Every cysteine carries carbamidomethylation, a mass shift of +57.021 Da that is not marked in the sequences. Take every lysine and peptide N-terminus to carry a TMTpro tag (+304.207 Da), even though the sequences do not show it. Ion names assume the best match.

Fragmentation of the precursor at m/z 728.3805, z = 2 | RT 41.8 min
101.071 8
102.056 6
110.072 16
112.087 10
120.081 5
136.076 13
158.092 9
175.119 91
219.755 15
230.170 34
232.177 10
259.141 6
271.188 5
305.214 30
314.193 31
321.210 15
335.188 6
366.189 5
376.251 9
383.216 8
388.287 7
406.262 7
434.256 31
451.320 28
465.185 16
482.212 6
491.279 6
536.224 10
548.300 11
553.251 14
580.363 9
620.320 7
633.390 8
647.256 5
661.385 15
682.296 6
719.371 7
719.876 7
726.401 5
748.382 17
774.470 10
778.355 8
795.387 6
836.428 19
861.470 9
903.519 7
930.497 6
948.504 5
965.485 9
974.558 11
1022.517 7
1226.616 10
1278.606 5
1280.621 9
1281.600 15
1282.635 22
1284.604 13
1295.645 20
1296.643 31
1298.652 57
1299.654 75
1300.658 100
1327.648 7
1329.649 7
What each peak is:
immonium E	102.06
immonium R-NH3	112.09
y1-NH3	158.09
y1	175.12
y2-NH3	259.14
whole tag	305.21
b2	491.28
b3	620.32
p-H2O^2	719.37
p-NH3^2	719.88
b5	748.38
y8	836.43
b6	861.47
b7-H2O	930.50
b7	948.50
y9	965.49
Sequence: GEEGALSMTTR (90%)
Modifications: only the fixed ones
Monoisotopic mass: 1454.7360 Da
Share of listed intensity explained: 24%
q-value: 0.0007
Observed mass: 1454.746 Da
Order not fixed by the main ion series: G1-E2, G4-A5, M8-T10

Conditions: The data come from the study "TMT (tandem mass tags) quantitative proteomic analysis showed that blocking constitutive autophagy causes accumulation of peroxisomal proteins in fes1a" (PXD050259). The sample originates from Arabidopsis thaliana. Conditions of this sample: material: seedlings; medium: MS solid medium. Peptides were generated by digestion with trypsin. Fragment spectra were generated by HCD and measured on Q Exactive HF.